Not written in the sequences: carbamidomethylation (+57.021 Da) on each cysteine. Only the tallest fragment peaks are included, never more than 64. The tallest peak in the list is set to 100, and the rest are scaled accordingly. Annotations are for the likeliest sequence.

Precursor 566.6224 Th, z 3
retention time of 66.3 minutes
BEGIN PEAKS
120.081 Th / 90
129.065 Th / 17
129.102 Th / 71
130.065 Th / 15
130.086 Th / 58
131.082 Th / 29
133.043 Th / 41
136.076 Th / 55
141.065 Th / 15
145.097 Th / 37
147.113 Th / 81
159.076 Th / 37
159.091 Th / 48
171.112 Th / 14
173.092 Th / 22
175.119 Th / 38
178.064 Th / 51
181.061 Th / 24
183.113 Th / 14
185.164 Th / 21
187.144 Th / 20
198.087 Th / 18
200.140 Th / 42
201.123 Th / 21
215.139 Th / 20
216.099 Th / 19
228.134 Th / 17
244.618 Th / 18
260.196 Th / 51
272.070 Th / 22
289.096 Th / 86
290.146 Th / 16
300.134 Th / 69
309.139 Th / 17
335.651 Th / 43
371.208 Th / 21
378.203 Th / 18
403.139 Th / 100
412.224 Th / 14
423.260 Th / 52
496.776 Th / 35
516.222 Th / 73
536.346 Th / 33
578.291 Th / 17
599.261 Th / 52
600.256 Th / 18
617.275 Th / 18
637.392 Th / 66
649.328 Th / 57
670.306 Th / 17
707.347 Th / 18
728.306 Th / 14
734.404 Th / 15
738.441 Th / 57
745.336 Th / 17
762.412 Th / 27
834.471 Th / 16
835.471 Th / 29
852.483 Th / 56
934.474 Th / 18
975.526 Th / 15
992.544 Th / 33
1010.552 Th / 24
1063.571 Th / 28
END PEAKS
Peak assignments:
ion	m/z
y1	147.113
y2	260.196
y3	423.260
y4	536.346
y5	637.392
y6	738.441
y7	852.483
y9	1010.552
b2	289.096
b3	403.139
b4	516.222
b5	617.275
b7	745.336
y1-H2O	129.102
y1-NH3	130.086
y7-H2O	834.471
y9-H2O	992.544
y9-H2O^2	496.776
y10-H2O	1063.571
b2-NH3	272.070
b5-H2O	599.261
b7-NH3	728.306
a1	133.043
internal AG	129.065
internal GT-CO	131.082
internal GT-H2O	141.065
internal TA-CO	145.097
internal GT	159.076
internal TA	173.092
internal IT-CO	187.144
internal TN-H2O	198.087
internal NI-CO	200.140
internal IT	215.139
internal TN	216.099
internal NI	228.134
internal TLY	378.203
immonium Y	136.076
Top candidate: CQNITAGTNTTLYLK (prob. 0.99)
Modifications: only the fixed ones
Chemical formula: C72H120N20O25S
Calculated monoisotopic mass: 1696.8454 Da
Intensity explained: 65%
Observed mass: 1696.845 Da
Order not shown by the fragments: C1-Q2

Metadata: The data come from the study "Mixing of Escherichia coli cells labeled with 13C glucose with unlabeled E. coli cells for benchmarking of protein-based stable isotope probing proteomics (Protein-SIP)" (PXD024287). The origin of the sample is Escherichia coli. Sample conditions: strain: K-12; material: cell pellet; medium: M9 minimal medium with glucose. Proteins were digested with trypsin. Fragmentation was carried out by HCD, with Q Exactive Plus as the instrument.